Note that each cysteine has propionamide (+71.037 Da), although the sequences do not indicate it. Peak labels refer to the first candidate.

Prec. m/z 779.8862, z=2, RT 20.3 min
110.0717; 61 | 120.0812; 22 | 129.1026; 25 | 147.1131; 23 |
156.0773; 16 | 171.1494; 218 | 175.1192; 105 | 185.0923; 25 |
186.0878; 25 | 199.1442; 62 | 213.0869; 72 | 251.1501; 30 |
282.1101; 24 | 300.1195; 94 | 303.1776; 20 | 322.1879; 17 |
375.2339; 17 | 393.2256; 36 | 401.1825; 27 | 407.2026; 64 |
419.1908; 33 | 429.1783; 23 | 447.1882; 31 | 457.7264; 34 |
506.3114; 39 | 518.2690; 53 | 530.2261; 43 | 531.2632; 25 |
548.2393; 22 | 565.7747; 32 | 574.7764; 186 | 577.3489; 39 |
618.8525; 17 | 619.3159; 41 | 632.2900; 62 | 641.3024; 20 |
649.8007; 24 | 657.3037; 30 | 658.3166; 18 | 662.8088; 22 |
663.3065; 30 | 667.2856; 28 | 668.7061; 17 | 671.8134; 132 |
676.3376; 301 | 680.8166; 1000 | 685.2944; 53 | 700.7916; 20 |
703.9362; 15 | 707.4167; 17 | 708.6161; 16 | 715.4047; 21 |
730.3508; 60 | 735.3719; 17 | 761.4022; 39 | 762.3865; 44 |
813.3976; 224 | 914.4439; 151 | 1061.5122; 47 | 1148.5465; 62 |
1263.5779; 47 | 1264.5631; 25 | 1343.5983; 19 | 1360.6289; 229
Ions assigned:
175.12: y1 +R
303.18: y2 +Q
518.27: y4 +SQ
619.32: y5 +T
676.34: y6 +G
813.40: y7 +H
407.20: y7(2+)
914.44: y8 +T
457.73: y8(2+)
1061.51: y9 +F
531.26: y9(2+)
1148.55: y10 +S
574.78: y10(2+)
1263.58: y11 +D
632.29: y11(2+)
1360.63: y12 +P
680.82: y12(2+)
730.35: y13(2+) +V
199.14: b2 +VV
565.77: y10-H2O(2+)
1343.60: y12-NH3
671.81: y12-H2O(2+)
171.15: a2
185.09: internal PD-CO
213.09: internal PD
282.11: internal PDS-H2O
300.12: internal PDS
447.19: internal PDSF
548.24: internal PDSFT
685.29: internal PDSFTH
110.07: imm(H)
120.08: imm(F)
Sequences that fit:
1) VVPDSFTHGTSQQR (confidence 0.99)
Chemical formula: C66H103N21O23
Calculated mass: 1557.7536 Da
Precursor mass error: +2.7 ppm
Bond coverage: 12 of 13
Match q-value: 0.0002
Neutral mass: 1557.758 Da

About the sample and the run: Digest: trypsin. Source instrument: Q Exactive.